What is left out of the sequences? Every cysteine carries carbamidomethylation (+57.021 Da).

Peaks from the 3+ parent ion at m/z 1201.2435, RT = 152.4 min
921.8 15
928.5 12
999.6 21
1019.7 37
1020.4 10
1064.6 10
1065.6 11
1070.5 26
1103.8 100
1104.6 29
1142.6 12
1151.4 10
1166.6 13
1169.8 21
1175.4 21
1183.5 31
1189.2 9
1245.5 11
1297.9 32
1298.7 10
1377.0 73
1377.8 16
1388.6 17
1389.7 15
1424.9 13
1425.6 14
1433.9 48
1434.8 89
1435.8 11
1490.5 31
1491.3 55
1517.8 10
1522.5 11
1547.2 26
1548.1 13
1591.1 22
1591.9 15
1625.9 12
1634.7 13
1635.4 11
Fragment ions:
  1064.6 y10
  1019.7 y18++
  1103.8 y20++
  1297.9 y24++
  1377.0 y26++
  1433.9 y27++
  1490.5 y28++
  1547.2 y29++
  1591.1 y30++
  1634.7 y31++
  1522.5 b29++
Best hit: GYNSSLLN(+0.98)GTSLGMPAPVRDETFEGFDSVLIEGK - doubtful

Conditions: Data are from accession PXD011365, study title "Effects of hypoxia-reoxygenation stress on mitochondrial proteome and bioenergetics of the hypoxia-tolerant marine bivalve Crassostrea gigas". Organism of origin: Magallana gigas. The sample: material: gill mitochondria; extract: phosphoprotein-enriched mitochondrial proteins. The proteins underwent trypsin digestion. Precursors were fragmented using CID. Fragments were measured at unit resolution, so match them within 0.5 m/z.